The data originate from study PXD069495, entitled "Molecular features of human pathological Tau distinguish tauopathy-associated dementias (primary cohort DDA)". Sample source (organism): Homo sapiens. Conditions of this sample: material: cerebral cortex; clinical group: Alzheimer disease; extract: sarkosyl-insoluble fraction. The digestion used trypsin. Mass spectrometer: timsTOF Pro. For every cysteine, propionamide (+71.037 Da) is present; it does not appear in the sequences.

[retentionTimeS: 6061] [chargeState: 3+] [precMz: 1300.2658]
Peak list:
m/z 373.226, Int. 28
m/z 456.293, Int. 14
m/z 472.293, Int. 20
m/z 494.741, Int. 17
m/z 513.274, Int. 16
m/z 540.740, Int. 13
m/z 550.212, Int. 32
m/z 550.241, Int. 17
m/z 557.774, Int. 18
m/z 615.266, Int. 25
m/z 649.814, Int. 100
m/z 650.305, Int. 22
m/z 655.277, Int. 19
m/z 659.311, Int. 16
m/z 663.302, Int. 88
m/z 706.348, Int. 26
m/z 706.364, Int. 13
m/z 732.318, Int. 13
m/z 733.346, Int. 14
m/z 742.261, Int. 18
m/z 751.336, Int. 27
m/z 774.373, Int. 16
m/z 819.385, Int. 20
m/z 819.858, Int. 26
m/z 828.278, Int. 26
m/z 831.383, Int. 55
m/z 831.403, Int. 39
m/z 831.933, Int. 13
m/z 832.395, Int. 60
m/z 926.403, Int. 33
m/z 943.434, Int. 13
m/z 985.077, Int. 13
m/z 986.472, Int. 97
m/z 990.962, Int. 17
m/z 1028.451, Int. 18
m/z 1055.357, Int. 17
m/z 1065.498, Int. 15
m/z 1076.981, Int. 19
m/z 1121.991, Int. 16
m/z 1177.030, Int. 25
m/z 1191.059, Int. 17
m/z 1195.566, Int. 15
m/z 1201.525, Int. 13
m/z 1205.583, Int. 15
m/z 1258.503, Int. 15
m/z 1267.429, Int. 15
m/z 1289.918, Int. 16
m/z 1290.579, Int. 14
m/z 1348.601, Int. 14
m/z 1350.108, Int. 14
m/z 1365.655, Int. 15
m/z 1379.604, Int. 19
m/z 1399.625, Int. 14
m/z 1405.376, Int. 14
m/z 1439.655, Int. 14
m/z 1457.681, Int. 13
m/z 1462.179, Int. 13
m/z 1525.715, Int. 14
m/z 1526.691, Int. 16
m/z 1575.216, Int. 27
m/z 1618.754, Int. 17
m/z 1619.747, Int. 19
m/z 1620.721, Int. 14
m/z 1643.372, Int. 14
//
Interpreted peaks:
y3: 373.226
y4: 472.293
y8: 986.472
y9++: 557.774
y11++: 649.814
y12++: 706.348
y14++: 831.403
y23++: 1290.579
y27++: 1525.715
y28++: 1575.216
y29++: 1618.754
b5: 550.212
b6: 663.302
b11: 1205.583
b7-H2O: 732.318
b8-H2O: 831.383
Suggested sequence: (+42.01)-SGSFELSVQDLNDLLSDGSGCYSLPSQPCNEVTPR
Assignment confidence: 90%
Mods: acetylation on the N-terminus
Elemental formula: C164H256N44O62S2
Explained intensity: 41%
Backbone bonds with an ion: 13 of 34
From protein: Dual specificity protein phosphatase 3 (DUSP3, P51452)
Residues: 2-36
Protein's organism: Homo sapiens
Observed mass: 3897.776 Da
Stretches of unproven order: S1-E5, Q9-L11, D13-C21, Y22-S23, P25-S26, P28-E31, T33-R35